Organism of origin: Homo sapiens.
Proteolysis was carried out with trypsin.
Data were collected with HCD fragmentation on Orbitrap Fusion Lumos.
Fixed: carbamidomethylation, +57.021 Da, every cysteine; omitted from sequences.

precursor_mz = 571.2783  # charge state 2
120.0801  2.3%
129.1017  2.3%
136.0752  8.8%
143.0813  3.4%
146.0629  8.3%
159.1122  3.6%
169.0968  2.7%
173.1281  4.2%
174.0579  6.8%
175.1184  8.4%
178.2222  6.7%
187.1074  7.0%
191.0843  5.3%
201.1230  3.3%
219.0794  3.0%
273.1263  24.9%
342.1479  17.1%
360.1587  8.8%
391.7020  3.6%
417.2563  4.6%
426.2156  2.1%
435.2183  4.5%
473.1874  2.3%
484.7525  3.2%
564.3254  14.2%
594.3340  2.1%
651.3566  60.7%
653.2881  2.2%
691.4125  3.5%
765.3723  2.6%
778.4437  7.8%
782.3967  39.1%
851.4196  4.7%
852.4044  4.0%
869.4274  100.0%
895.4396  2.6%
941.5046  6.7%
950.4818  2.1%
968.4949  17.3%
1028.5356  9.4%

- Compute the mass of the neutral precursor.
  With 1.00728 as the proton mass, (m/z − 1.00728) × 2 = 1140.542 Da.

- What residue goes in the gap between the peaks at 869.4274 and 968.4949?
  Gap of 99.0675 observed, consistent with residue mass 99.0684 for valine (V).

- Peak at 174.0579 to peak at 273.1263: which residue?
  It works out to 99.0684, which fits valine (V) (residue mass 99.0684).

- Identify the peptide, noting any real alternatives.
  (ac)-MVSMSFK(gg)R (confidence 99%)

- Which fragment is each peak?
  y1 at 175.1184; y2 at 417.2563; y3 at 564.3254; y4 at 651.3566; y5 at 782.3967; y5 2+ at 391.7020; y6 at 869.4274; y6 2+ at 435.2183; y7 at 968.4949; y7 2+ at 484.7525; b1 at 174.0579; b2 at 273.1263; b3 at 360.1587; y5-NH3 at 765.3723; y6-H2O at 851.4196; y6-NH3 at 852.4044; y6-H2O 2+ at 426.2156; y7-H2O at 950.4818; b3-H2O at 342.1479; b4-H2O at 473.1874; a1 at 146.0629; internal-VS-CO at 159.1122; internal-VS-H2O at 169.0968; internal-VS at 187.1074; internal-SM-CO at 191.0843; internal-SM at 219.0794; imm(F) at 120.0801

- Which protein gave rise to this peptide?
  Lysosomal-associated transmembrane protein 4A (LAPTM4A, Q15012), residues 1 to 8.